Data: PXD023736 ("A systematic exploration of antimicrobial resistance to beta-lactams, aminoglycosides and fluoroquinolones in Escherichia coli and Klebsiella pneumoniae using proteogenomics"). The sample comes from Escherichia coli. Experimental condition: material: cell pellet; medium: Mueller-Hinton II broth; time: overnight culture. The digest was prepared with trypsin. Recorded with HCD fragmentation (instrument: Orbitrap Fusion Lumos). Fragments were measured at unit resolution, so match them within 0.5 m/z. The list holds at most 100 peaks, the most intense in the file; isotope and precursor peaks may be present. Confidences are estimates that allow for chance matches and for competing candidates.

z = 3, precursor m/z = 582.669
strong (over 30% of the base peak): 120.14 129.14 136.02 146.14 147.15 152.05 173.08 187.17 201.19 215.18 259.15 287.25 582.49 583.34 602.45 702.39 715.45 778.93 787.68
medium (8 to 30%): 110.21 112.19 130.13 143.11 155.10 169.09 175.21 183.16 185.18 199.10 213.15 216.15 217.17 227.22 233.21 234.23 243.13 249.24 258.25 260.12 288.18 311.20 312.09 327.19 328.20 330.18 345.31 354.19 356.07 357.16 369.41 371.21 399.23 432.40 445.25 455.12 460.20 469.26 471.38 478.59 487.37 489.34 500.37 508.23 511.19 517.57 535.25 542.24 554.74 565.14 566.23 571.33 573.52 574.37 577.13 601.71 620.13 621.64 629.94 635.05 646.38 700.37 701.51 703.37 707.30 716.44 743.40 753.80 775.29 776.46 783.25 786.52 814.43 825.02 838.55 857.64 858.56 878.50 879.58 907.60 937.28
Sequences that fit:
- YGDKAQLLAAIDALKR [0.99]
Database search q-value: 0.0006
From protein: Cytoplasmic alpha-amylase (amyA, P26612)
Position in protein: 77-92
Precursor neutral mass: 1744.985 Da
Order taken from the database: Y1-A5, Q6-L7, A13-K15
Peak assignments: 136.02 is imm(Y), 175.21 is y1, 487.37 is y4, 535.25 is b5, 602.45 is y5, 646.38 is b6-NH3, 715.45 is y6, 776.46 is b7, 786.52 is y7, 857.64 is y8